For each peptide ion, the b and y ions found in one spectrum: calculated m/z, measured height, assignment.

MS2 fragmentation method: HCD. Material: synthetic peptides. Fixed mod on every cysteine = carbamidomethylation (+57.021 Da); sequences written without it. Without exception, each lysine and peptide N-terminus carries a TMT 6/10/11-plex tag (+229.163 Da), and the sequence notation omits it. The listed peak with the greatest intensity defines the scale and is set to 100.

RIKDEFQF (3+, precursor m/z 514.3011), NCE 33
166.0863|41 "y1"
193.6393|7 "b1^2"
294.1448|13 "y2"
386.2713|3 "b1"
428.8103|4 "b3^2"
486.3238|100 "b4^2"
550.8450|36 "b5^2"
624.3793|41 "b6^2"
688.4086|39 "b7^2"

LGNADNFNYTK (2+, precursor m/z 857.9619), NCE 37
343.2543|75 "b1"
376.2757|91 "y1"
400.2757|39 "b2"
477.3234|71 "y2"
514.3187|62 "b3"
585.3558|26 "b4"
640.3867|42 "y3"
700.3827|100 "b5"
754.4297|30 "y4"
814.4257|47 "b6"
901.4981|16 "y5"
961.4941|18 "b7"
1015.5410|28 "y6"
1075.5370|32 "b8"
1130.5680|9 "y7"
1201.6051|6 "y8"
1238.6003|10 "b9"
1315.6479|3 "y9"
1339.6479|4 "b10"
1372.6694|12 "y10"

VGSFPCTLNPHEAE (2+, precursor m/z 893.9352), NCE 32
148.0604|2 "y1"
329.2386|13 "b1"
348.1401|2 "y3"
386.2601|5 "b2"
473.2921|16 "b3"
485.1991|25 "y4"
582.2518|67 "y5"
620.3605|55 "b4"
696.2947|6 "y6"
717.4133|2 "b5"
720.3688|43 "b11^2"
784.8901|66 "b12^2"
809.3788|2 "y7"
820.4086|28 "b13^2"
877.4440|13 "b6"
910.4265|1 "y8"
978.4916|26 "b7"
1091.5757|28 "b8"
1167.5099|6 "y10"
1205.6187|100 "b9"
1314.5784|1 "y11"
1458.6318|3 "y13"

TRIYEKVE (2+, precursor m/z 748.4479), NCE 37
148.0604|10 "y1"
331.2179|20 "b1"
487.3190|47 "b2"
600.4031|14 "b3"
604.3867|73 "y3"
625.3871|86 "b6^2"
674.9213|68 "b7^2"
733.4293|19 "y4"
763.4664|21 "b4"
892.5090|100 "b5"
896.4927|51 "y5"
1009.5767|56 "y6"

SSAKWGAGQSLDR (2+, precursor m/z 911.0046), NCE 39
175.1190|100 "y1"
290.1459|4 "y2"
317.2022|19 "b1"
403.2299|5 "y3"
404.2343|14 "b2"
475.2714|11 "b3"
490.2620|7 "y4"
538.3187|4 "b6^2"
573.8372|6 "b7^2"
602.3480|8 "b8^2"
666.3773|11 "b9^2"
673.8726|6 "y10^2"
709.3911|4 "y11^2"
709.8932|13 "b10^2"
746.3792|5 "y7"
766.4353|6 "b11^2"
803.4006|22 "y8"
823.9487|30 "b12^2"
832.5293|20 "b4"
989.4799|17 "y9"
1018.6086|6 "b5"
1146.6671|4 "b7"
1203.6886|4 "b8"
1646.8903|11 "b12"

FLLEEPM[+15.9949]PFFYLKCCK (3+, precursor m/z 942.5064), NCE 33
376.2757|10 "y1"
377.2386|43 "b1"
490.3227|39 "b2"
527.3011|14 "y4^2"
536.3064|10 "y2"
583.8431|11 "y5^2"
603.4067|33 "b3"
665.3748|17 "y6^2"
696.3370|26 "y3"
732.4493|42 "b4"
738.9090|13 "y7^2"
812.4432|2 "y8^2"
860.9696|44 "y9^2"
861.4919|100 "b5"
934.4873|2 "y10^2"
958.5447|4 "b6"
983.0137|19 "y11^2"
1047.5349|3 "y12^2"
1053.5950|12 "y4"
1065.5912|2 "b13^2"
1105.5801|10 "b7"
1112.0563|2 "y13^2"
1166.6790|7 "y5"
1168.5983|2 "y14^2"
1225.1404|2 "y15^2"
1225.6218|2 "b15^2"
1329.7423|5 "y6"
1476.8108|2 "y7"